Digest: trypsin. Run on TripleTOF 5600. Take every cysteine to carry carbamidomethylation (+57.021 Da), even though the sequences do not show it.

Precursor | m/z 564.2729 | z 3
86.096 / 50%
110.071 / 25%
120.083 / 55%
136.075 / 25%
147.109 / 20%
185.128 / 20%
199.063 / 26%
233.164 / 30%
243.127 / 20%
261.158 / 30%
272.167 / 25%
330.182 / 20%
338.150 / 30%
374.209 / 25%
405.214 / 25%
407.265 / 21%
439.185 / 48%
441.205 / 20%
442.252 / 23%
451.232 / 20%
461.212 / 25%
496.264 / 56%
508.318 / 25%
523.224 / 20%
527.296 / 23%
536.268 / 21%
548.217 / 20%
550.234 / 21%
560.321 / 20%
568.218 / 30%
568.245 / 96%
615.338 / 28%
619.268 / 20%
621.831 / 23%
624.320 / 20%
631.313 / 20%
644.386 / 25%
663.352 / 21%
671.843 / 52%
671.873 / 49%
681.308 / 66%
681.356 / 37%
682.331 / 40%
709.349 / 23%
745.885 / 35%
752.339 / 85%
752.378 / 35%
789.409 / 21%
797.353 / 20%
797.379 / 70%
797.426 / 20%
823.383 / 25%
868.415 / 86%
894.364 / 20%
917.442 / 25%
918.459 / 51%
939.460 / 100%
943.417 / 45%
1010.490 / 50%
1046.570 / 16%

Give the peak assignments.
86.096 → imm(L/I)
110.071 → imm(H)
120.083 → imm(F)
147.109 → y1
407.265 → y3
439.185 → b4
508.318 → y4
550.234 → b5-H2O
568.245 → b5
681.308 → b6
752.339 → b7
797.379 → y6
823.383 → b8
868.415 → y7
939.460 → y8
1010.490 → y9

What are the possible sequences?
{"HTEAEIAAACETFLK": "99%"}

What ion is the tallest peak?
The signal at m/z 939.460 is annotated y8: the last 8 residues (AACETFLK), charge 1+.

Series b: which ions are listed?
b4, b5, b6, b7 and b8.

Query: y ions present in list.
y1, y3, y4, y6, y7, y8 and y9.